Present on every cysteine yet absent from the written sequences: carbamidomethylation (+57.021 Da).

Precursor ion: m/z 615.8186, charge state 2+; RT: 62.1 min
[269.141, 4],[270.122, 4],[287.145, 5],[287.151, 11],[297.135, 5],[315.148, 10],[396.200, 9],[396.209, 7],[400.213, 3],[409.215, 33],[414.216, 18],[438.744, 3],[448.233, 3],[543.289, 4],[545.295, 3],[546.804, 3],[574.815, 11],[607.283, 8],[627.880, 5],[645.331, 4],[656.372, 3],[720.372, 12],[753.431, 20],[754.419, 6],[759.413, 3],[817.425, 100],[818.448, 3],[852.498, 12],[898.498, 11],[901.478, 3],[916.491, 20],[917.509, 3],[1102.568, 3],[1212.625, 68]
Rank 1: QWVPLVM[+15.9949]EGR
Estimated confidence: firm, 99%
Modifications: oxidation on M7
Monoisotopic mass: 1229.6227 Da
Error: -0.0 ppm
Cleavages seen: 5 of 9
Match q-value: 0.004
Precursor neutral mass: 1229.623 Da
Order not shown by the fragments: V6-R10
What each peak is: 817.425 y7 | 409.215 y7++ | 753.431 y7-CH4SO | 916.491 y8 | 414.216 b3 | 720.372 y6 | 852.498 y8-CH4SO | 287.151 a2 | 315.148 b2 | 396.200 b3-H2O | 607.283 y5 | 297.135 b2-H2O | 543.289 y5-CH4SO | 656.372 y6-CH4SO | 400.213 y7-H2O++ | 1102.568 y9

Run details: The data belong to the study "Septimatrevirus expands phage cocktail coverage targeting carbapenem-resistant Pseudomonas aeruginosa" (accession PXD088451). The protease here was trypsin. The peptides were measured on timsTOF HT.